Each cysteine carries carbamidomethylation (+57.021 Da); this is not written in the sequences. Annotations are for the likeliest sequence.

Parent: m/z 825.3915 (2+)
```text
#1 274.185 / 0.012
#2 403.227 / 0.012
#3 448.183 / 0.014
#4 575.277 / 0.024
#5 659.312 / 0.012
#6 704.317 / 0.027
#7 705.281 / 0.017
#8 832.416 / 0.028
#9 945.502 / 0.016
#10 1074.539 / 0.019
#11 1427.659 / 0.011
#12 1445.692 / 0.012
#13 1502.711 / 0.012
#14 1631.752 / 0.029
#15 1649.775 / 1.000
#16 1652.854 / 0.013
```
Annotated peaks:
274.185,y2+
403.227,y3+
575.277,y5+
704.317,y6+
832.416,y7+
945.502,y8+
1074.539,y9+
659.312,y11++
1445.692,y12+
1502.711,y13+
448.183,b4+
705.281,b6+
1427.659,y12-H2O+
1649.775,parent+
Best hit: FGQDQEIKEGDEVR
Match confidence: secure
Formula: C69H108N20O27; Theoretical neutral mass: 1648.7693 Da; Bonds covered: 11 of 13; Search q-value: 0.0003; Protein match: ATP synthase subunit alpha (atpA, B8H5I2); Observed mass: 1648.768 Da

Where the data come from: Sample organism: Caulobacter vibrioides NA1000. Washed cell pellets lysed by pressure disruption with 0.01% SDS; FASP with DTT/iodoacetamide and overnight trypsin digestion; nanoElute C18 25 cm nano-LC coupled to timsTOF Pro, DDA-PASEF, Mascot search. Sample conditions: strain: NA1000; material: whole cells. Digested with trypsin. MS instrument: timsTOF Pro.